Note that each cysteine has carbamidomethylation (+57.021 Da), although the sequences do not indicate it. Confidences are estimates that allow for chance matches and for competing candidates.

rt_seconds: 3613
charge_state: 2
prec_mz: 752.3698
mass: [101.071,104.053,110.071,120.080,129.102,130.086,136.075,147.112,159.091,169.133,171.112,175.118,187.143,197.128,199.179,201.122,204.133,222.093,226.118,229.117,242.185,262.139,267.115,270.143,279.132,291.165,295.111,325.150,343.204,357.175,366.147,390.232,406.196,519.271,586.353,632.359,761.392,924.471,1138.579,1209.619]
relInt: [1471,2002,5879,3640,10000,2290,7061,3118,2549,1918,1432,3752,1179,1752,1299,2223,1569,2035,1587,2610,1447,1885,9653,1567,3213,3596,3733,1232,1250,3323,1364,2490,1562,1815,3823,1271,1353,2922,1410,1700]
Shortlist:
1. MYATIYELKEDK (prob. 0.98)
Modifications: none
Calculated mass: 1502.7327 Da
Error: -5.1 ppm
Explained intensity: 48%
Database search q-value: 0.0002
Order taken from the database: M1-Y2, T4-I5, K9-E10
Ions assigned:
104.05	Imm-M
129.10	y(1)-H2O
130.09	y(1)-NH3
136.08	Imm-Y
147.11	y(1)
262.14	y(2)
267.12	a(2)
295.11	b(2)
366.15	b(3)
406.20	internal IYE
519.27	y(4)
632.36	y(5)
761.39	y(6)
924.47	y(7)
1138.58	y(9)
1209.62	y(10)

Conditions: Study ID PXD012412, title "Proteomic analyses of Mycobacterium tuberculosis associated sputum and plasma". Species listed for the study: Mycobacterium tuberculosis and Homo sapiens. Experimental condition: extract: FASP tryptic digest. Digestion protease: trypsin. Instrument: Q Exactive; fragmentation: HCD.